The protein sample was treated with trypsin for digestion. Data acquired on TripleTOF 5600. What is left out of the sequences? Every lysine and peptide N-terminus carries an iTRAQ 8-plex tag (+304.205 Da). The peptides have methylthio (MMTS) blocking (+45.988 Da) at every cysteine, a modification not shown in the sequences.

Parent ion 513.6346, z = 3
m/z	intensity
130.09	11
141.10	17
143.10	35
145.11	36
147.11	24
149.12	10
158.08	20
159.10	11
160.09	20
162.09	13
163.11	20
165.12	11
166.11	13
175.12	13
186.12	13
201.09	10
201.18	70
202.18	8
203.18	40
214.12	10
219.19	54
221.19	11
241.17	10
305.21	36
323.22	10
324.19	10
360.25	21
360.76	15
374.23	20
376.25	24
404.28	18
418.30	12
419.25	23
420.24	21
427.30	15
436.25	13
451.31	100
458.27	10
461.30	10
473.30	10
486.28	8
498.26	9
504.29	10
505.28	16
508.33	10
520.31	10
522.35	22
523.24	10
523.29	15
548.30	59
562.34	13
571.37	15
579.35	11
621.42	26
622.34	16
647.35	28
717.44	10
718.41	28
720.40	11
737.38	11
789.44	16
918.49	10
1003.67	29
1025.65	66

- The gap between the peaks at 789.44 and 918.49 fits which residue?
  Here the gap is 129.05, a match for glutamate (E) with its residue mass of 129.04.

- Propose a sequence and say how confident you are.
  NEVAAEVAK
ID confidence: very likely
Runners-up: none

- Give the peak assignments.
  451.31 (y1), 522.35 (y2), 621.42 (y3), 419.25 (b1), 548.30 (b2), 647.35 (b3), 718.41 (b4), 789.44 (b5), 918.49 (b6), 520.31 (a2)

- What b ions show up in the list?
  b1, b2, b3, b4, b5 and b6.

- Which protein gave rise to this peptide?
  Methionine--tRNA ligase, cytoplasmic (MARS1, P56192), residues 867 to 875.

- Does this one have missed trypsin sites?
  None.

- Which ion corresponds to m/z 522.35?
  m/z 522.35 is identified as y2, representing the last 2 residues (AK), charge 1+.